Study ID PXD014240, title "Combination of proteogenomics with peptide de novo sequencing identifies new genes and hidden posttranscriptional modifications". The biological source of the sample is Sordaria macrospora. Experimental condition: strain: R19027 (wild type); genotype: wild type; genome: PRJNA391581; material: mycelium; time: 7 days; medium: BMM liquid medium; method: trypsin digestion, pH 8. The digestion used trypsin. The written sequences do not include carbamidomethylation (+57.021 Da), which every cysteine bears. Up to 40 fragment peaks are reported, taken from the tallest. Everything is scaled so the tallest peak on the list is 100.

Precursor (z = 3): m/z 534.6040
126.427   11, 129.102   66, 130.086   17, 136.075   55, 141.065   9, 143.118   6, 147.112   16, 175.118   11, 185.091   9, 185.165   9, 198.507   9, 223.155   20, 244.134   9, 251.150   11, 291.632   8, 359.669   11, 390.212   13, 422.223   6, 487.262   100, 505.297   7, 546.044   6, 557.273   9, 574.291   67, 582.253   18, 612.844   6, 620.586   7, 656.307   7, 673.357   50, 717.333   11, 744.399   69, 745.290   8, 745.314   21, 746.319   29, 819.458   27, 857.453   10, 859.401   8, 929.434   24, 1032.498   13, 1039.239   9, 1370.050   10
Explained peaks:
175.118: y1+
390.212: y4+
487.262: y5+
244.134: y5++
574.291: y6+
673.357: y7+
744.399: y8+
422.223: b3+
582.253: b4+
291.632: b4++
745.314: b5+
929.434: b7+
557.273: y6-NH3+
185.091: internal-SP
136.075: Y immonium
Peptide call: RHQCYIAVSPAGSR
How sure: very strong
Alternative assignments: none
PTMs: only the fixed ones
Elemental formula: C67H108N24O20S
Theoretical neutral mass: 1600.7892 Da
Precursor mass error: +0.6 ppm
Intensity explained: 58%
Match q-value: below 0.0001
Source protein: PLC-like phosphodiesterase (SMACR_01498, A0A8S8ZHM2)
Organism: Sordaria macrospora
Neutral mass: 1600.790 Da
Residues the ladder does not order: R1-Q3, A11-S13